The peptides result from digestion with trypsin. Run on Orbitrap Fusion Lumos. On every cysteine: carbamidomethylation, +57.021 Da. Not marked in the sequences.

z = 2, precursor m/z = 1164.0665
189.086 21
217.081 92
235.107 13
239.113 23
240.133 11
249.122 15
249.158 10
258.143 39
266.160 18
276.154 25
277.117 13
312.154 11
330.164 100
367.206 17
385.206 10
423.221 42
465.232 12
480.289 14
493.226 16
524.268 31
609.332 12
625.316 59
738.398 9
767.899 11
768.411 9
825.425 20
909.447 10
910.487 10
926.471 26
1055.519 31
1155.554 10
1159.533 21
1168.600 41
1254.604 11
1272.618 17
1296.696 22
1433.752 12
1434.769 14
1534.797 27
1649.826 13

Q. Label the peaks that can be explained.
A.
mz,ion
330.164,b3+
217.081,b2+
625.316,y5+
423.221,y3+
1168.600,y10+
258.143,y2-H2O+
524.268,y4+
1055.519,y9+
1534.797,y13+
926.471,y8+
276.154,y2+
239.113,int. TH
1296.696,y11+
189.086,a2+
1159.533,b10+
825.425,y7+
266.160,int. HK
367.206,int. THK
1272.618,b11+
493.226,b4+
249.122,int. TF
480.289,int. THKI
1649.826,y14+
235.107,int. YA
277.117,int. FE
465.232,a4+
1433.752,y12+
767.899,y13++
1254.604,b11-H2O+
312.154,b3-H2O+
1155.554,precursor-NH3++
909.447,y8-NH3+
738.398,y6+

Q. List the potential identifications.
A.
  SEIYANN(+0.98)THKIETSITTFEK, 0.98

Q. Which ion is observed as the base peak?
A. m/z: 330.164 | Ion: b3+ | Description: the first 3 residues (SEI), charge 1+